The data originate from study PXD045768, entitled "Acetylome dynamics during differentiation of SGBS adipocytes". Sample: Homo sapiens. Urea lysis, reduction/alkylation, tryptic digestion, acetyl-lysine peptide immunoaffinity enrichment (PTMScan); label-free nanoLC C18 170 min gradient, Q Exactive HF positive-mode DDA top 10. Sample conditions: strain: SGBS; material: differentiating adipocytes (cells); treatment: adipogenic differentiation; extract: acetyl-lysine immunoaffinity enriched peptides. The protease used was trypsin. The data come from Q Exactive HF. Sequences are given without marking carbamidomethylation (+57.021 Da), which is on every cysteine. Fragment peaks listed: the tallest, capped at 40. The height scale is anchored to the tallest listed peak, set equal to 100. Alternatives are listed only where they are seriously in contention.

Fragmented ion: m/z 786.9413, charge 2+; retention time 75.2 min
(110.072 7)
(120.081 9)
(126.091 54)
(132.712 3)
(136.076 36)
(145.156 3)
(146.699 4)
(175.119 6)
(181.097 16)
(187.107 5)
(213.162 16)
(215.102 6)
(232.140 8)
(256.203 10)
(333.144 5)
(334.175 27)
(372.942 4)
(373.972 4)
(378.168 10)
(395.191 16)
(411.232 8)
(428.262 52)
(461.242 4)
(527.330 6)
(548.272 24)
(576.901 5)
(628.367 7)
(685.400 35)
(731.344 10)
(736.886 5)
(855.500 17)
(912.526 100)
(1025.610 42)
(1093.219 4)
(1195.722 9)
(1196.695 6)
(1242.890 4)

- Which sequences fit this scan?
  DVYK(+42.01)IGGIGTVPVGR (high, 99%)

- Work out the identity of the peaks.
  126.09: K(ac)-NH3 immonium | 136.08: Y immonium | 175.12: y1 | 187.11: a2 | 215.10: b2 | 232.14: y2 | 334.18: YK(+42.01) internal | 378.17: b3 | 411.23: y4-NH3 | 428.26: y4 | 527.33: y5 | 548.27: b4 | 685.40: y7 | 855.50: y9 | 912.53: y10 | 1025.61: y11 | 1195.72: y12

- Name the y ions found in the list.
  y1, y2, y4, y5, y7, y9, y10, y11 and y12.